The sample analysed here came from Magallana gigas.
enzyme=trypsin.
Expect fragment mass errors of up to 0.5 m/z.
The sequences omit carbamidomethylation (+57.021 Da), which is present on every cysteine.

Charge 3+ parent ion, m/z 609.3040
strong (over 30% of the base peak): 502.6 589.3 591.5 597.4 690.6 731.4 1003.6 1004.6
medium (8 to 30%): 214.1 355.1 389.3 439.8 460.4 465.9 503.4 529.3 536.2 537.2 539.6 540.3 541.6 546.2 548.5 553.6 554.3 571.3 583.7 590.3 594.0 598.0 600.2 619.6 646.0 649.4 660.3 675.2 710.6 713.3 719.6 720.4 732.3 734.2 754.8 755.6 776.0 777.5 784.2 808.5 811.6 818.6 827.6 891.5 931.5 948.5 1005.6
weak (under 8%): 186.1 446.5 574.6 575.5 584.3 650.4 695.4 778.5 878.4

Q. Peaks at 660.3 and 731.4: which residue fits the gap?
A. It works out to 71.1, which fits alanine (A) (residue mass 71.0).

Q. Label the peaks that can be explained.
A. y4 at 536.2 | y5 at 649.4 | y7 at 777.5 | y8 at 891.5 | y8++ at 446.5 | y9 at 948.5 | y10++ at 548.5 | y11++ at 584.3 | y12++ at 619.6 | y15++ at 784.2 | y16++ at 827.6 | b5 at 460.4 | b7 at 660.3 | b8 at 731.4 | b9 at 878.4 | b9++ at 439.8 | b14++ at 646.0 | b16++ at 776.0 | b6-H2O at 571.3 | b8-H2O at 713.3 | b6 or b13++ at 589.3 | y14++ or b15++ at 719.6 | y4 iso1 at 537.2 | y5 iso1 at 650.4 | b8 iso1 at 732.3 | y7 iso1 at 778.5

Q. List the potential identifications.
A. ATSEAEAAFGNGALFLEK, almost certain, 99%